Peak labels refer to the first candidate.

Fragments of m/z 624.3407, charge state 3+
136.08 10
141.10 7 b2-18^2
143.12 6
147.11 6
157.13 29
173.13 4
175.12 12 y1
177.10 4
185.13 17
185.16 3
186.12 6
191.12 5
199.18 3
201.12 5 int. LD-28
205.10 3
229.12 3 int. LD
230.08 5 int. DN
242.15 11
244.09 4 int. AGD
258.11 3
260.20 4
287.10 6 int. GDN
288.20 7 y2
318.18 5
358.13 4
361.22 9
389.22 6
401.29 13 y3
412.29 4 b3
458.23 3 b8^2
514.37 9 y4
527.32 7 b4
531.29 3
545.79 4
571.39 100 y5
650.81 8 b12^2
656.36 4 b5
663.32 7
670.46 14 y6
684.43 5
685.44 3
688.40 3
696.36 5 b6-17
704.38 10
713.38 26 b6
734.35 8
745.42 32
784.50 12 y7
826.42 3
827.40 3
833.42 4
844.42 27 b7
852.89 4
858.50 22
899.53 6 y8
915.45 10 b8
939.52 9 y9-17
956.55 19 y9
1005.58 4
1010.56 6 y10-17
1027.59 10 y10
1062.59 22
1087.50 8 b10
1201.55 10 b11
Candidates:
  K(+57.02)LLDEGMAGDNVGLLLR (low)
  (+57.02)-KLLDEGMAGDNVGLLLR (low)
Same sequence; the site is what is uncertain.
Precursor neutral mass: 1870.000 Da

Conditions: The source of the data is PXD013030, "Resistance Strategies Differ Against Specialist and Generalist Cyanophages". Sample details: organism: Synechococcus; treatment: cyanophage infection. Proteolysis was carried out with trypsin. The instrument in this experiment was Q Exactive; ions were fragmented by HCD.